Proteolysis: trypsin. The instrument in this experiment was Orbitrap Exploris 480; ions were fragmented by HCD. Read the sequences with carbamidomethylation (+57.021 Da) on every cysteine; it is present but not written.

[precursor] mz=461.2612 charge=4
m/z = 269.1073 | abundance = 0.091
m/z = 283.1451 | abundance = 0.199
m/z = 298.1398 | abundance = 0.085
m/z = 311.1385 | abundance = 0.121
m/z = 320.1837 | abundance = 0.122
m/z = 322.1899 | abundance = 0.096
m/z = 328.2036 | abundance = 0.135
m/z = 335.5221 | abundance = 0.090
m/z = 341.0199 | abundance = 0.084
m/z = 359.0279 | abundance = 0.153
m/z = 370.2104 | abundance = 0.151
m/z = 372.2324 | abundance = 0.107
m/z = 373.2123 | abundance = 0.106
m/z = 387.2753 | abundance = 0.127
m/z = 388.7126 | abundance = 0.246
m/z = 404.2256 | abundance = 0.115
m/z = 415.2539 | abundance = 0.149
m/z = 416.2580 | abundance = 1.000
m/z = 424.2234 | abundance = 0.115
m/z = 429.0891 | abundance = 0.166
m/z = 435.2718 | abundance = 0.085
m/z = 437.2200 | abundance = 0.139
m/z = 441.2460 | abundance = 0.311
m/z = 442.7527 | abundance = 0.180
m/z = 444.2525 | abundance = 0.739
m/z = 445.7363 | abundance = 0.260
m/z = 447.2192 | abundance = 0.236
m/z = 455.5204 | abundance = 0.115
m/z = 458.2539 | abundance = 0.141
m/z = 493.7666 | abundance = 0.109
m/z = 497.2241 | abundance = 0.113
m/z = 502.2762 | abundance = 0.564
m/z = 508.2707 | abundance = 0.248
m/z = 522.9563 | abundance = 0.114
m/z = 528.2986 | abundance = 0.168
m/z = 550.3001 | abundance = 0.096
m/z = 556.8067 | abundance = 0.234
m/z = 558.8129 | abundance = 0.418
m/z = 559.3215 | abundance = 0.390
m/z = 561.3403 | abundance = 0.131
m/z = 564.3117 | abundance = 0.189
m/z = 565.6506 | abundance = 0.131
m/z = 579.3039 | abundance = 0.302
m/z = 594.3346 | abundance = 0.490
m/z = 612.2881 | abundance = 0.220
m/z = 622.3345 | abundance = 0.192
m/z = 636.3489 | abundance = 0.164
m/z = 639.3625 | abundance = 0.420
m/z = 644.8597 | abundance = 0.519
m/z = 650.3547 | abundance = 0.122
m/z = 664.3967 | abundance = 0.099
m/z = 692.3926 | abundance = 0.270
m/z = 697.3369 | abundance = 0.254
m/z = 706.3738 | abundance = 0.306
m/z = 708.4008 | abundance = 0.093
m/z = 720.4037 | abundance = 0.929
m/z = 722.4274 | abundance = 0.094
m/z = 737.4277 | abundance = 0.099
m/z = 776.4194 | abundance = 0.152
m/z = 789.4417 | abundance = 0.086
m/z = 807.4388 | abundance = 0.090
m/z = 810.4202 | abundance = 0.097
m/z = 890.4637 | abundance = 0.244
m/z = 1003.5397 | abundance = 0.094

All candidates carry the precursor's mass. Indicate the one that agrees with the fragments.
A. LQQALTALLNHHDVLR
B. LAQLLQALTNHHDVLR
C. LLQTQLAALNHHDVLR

LQQALTALLNHHDVLR, candidate A.

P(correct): 90%
Peak identities:
| m/z | ion |
|---|---|
| 320.1837 | y5^2+ |
| 370.2104 | b3 |
| 387.2753 | y3 |
| 388.7126 | y6^2+ |
| 424.2234 | b4-NH3 |
| 437.2200 | y7-NH3^2+ |
| 441.2460 | b4 |
| 445.7363 | y7^2+ |
| 493.7666 | y8-NH3^2+ |
| 502.2762 | y8^2+ |
| 550.3001 | y9-NH3^2+ |
| 558.8129 | y9^2+ |
| 594.3346 | y10^2+ |
| 622.3345 | y5-NH3 |
| 636.3489 | y11-NH3^2+ |
| 639.3625 | y5 |
| 644.8597 | y11^2+ |
| 692.3926 | y12-H2O^2+ |
| 708.4008 | b7-H2O |
| 776.4194 | y6 |
| 890.4637 | y7 |
| 1003.5397 | y8 |